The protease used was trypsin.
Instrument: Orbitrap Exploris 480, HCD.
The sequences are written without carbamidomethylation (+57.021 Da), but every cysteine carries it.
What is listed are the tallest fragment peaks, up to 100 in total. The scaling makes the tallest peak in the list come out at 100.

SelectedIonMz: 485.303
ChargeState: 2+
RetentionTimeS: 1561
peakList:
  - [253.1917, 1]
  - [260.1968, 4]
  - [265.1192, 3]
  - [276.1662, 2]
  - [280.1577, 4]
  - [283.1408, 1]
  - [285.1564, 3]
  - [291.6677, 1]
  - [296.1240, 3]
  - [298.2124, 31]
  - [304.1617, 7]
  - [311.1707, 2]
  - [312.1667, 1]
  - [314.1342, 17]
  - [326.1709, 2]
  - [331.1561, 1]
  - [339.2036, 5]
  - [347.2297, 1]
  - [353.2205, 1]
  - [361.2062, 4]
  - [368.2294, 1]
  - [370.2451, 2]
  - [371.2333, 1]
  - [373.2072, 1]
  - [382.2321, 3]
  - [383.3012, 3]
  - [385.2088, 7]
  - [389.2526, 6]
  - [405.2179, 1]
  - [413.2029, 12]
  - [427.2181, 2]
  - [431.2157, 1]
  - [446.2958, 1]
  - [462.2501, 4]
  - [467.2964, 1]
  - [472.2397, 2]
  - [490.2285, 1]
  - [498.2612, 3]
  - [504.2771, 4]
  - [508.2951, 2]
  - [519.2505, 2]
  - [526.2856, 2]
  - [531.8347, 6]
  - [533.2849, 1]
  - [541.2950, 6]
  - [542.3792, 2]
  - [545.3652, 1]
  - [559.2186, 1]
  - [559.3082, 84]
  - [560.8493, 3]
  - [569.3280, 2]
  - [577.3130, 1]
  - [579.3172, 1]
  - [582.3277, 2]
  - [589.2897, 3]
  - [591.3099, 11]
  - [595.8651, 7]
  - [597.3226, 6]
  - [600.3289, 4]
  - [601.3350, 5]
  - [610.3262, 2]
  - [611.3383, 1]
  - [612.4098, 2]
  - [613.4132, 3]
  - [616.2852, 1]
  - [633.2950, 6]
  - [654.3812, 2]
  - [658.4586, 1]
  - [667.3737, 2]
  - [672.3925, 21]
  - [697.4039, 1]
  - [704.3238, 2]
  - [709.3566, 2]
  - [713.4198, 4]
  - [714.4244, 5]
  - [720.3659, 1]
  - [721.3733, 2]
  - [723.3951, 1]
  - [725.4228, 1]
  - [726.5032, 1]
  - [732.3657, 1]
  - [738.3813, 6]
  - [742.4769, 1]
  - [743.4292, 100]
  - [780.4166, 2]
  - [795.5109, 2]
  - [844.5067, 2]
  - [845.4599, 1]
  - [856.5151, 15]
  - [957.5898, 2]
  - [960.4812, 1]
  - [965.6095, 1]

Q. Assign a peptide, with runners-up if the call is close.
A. LLALPTDVK
Posterior probability: 99%

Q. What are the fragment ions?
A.
743.43 y7
559.31 y5
298.21 b3
672.39 y6
314.13 int. PTD
856.52 y8
413.20 int. PTDV
541.30 y5-H2O
361.21 y3
280.16 y5++
296.12 int. PTD-H2O
427.22 int. LPTD
654.38 y6-H2O
725.42 y7-H2O
Another precursor seems to contribute: KLQTEIFSDLTR (3+, m/z 484.27): y2 276.17, b3 370.25, y3 389.25, y4 504.28, y5 591.31, b6 713.42, y6 738.38